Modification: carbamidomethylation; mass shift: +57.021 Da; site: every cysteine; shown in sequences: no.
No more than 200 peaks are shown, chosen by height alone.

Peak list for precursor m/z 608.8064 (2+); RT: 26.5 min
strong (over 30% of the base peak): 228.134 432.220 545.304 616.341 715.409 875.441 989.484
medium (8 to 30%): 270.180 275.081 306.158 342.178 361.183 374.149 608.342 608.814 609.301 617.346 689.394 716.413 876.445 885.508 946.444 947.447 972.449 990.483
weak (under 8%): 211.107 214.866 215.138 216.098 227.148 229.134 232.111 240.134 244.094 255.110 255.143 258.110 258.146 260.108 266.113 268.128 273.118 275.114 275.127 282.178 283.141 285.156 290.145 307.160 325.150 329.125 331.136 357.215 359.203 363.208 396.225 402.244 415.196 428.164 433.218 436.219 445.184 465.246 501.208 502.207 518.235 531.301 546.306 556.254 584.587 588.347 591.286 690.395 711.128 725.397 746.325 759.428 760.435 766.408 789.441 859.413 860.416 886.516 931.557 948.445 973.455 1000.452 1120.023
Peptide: GK[Acetyl]NCVAIAADR
Reliability: 0.99
Other candidates: nothing close
Modified residues: acetylation on K2; Chemical formula: C49H85N17O17S; Backbone bonds with an ion: 8 of 10; Source protein: Proteasome subunit beta type-3 (PSMB3, P49720); Location: 16-26; Stretches of unproven order: G1-K2, D10-R11
What each peak is: 211.107 b2-17, 228.134 b2, 232.111 int(CV-28), 258.110 int(AAD), 260.108 int(CV), 273.118 y2-17, 275.081 int(NC), 285.156 int(K[Acetyl]N), 290.145 y2, 325.150 b3-17, 342.178 b3, 361.183 y3, 374.149 int(NCV), 415.196 y4-17, 432.220 y4, 445.184 int(K[Acetyl]NC), 502.207 b4, 545.304 y5, 546.306 y5 isotope, 616.341 y6, 617.346 y6 isotope, 715.409 y7, 716.413 y7 isotope, 875.441 y8, 876.445 y8 isotope, 972.449 y9-17, 973.455 y9-17 isotope, 989.484 y9, 990.483 y9 isotope

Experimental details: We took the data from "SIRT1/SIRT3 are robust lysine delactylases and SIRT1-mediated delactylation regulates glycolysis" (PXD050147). The sample comes from Homo sapiens. The study asks whether the sirtuins SIRT1 and SIRT3 remove lysine lactylation (Kla) and which proteins they target. Proteins from wild-type, SIRT1 knockout and SIRT3 knockout HepG2 cells were digested, and lactylated or acetylated peptides were enriched with pan-specific antibodies and quantified. Sample conditions: strain: HepG2; material: cells; health: hepatoblastoma; genotype: wild type; extract: lysine acetylation peptide enrichment (pan anti-Kac). The digesting enzyme was trypsin. The instrument in this experiment was Q Exactive HF; ions were fragmented by HCD.